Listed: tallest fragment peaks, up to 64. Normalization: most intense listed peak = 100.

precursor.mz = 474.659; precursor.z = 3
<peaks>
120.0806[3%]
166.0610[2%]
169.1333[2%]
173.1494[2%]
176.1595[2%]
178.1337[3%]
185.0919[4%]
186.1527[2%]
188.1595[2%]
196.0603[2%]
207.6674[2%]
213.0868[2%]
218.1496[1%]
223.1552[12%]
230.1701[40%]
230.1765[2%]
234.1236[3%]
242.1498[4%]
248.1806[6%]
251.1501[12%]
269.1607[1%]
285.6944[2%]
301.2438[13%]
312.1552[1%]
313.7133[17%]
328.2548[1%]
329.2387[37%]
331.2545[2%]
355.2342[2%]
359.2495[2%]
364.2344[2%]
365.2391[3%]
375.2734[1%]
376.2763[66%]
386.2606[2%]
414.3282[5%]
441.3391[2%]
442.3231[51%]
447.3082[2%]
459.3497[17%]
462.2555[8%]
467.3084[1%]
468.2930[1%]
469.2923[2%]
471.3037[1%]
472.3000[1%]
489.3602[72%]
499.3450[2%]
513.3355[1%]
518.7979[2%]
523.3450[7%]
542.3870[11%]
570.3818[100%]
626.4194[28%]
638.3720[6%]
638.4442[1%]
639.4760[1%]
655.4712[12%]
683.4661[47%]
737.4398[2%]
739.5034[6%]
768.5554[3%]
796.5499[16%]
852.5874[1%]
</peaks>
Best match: [TMT6plex]-VIQLLHLK[TMT6plex] - 0.55; else [TMT6plex]-VIQLLHIK[TMT6plex] - 0.45
I/L variants: identical fragment masses.
Precursor neutral mass: 1420.955 Da
Peak labels for the first candidate:
y(1)	376.2763
y(2)	489.3602
y(3)	626.4194
y(3)^2	313.7133
y(4)	739.5034
y(5)	852.5874
b(1)	329.2387
b(2)	442.3231
b(3)	570.3818
b(4)	683.4661
b(5)	796.5499
b(6)^2	467.3084
y(1)-17	359.2495
a(1)	301.2438
a(2)	414.3282
a(3)	542.3870
a(4)	655.4712
a(5)	768.5554
internal-LH-28	223.1552
internal-IQ	242.1498
internal-LH	251.1501
internal-IQL	355.2342
internal-LLH	364.2344
intact tag	230.1701

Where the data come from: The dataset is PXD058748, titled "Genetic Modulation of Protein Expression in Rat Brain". Sample source (organism): Rattus norvegicus. Experimental condition: material: whole brain. Proteolytic enzyme: trypsin. Mass spectrometer: Orbitrap Fusion. Fragmentation method: HCD.